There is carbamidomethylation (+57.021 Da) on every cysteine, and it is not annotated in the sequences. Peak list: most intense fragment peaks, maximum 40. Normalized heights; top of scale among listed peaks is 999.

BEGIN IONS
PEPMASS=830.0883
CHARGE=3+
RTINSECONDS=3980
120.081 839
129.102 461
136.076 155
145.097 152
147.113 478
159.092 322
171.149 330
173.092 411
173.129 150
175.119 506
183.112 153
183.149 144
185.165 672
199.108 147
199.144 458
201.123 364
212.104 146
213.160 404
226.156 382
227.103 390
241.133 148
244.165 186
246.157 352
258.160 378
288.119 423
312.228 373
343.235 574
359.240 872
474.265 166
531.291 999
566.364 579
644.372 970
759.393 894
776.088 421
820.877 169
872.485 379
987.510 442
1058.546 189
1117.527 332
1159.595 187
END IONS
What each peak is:
y1 175.119
y2 246.157
y3 359.240
y4 474.265
y5 531.291
y6 644.372
y7 759.393
y8 872.485
y9 987.510
y10 1058.546
y11 1159.595
b2 213.160
a2 185.165
internal-TA-CO 145.097
internal-TA 173.092
internal-VT-CO 173.129
internal-VT-H2O 183.112
internal-VT 201.123
internal-PN 212.104
internal-TAD 288.119
immonium Y 136.076
Match: VLAGPNYESEGLVTADLDLGDIAR
Chance of being right: 99%
Also possible: nothing close
PTMs: none; Molecular formula: C108H174N28O39; Calculated mass: 2487.2493 Da; Precursor error: -2.5 ppm; Intensity explained: 56%; Cleavages seen: 12 of 23; Observed mass: 2487.243 Da; Order not shown by the fragments: V1-L2, A3-V13

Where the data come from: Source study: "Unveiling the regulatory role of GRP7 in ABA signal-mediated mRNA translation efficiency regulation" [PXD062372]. Derived from Arabidopsis thaliana. Sample conditions: material: seedlings, 3 days old; strain: Col-0; genotype: pACTIN2::FLAG-eL18y transgenic; extract: anti-FLAG immunoprecipitate; method: in-gel digest, nanoLC-MS/MS Q Exactive. Protein digestion was performed with trypsin. Dissociation method: HCD.